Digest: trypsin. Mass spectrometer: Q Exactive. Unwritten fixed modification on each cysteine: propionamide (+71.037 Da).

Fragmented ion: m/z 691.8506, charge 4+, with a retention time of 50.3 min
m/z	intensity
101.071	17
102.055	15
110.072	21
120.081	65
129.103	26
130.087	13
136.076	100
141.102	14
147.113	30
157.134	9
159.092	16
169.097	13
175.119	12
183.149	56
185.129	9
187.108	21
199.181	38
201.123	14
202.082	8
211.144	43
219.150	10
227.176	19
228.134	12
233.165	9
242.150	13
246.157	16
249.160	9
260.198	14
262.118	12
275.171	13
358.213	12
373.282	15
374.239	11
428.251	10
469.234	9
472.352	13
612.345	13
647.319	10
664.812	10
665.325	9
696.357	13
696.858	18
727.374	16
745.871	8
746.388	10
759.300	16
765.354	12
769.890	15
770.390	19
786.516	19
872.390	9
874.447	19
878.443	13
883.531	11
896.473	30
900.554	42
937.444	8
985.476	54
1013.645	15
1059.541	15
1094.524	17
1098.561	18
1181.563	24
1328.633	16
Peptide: LLFGHSSAGDLQPLFSGYFDTHVGAK 0.99
Formula: C128H186N32O37
Matched intensity: 60%
Bonds covered: 13 of 25
Measured neutral mass: 2763.373 Da
Fragment ions: 101.071 Q immonium, 110.072 H immonium, 120.081 F immonium, 129.103 y1-H2O, 130.087 y1-NH3, 136.076 Y immonium, 147.113 y1, 183.149 int. PL-CO, 199.181 a2, 201.123 y2-NH3, 211.144 int. PL, 227.176 b2, 228.134 int. VGA, 242.150 int. LQ, 275.171 y3, 358.213 int. PLF, 374.239 b3, 612.345 y6, 664.812 y12++, 727.374 y7, 769.890 y14++, 770.390 y14++ isotope, 874.447 y8, 937.444 b18-NH3++, 985.476 b10, 1094.524 y10, 1098.561 b11, 1181.563 y11, 1328.633 y12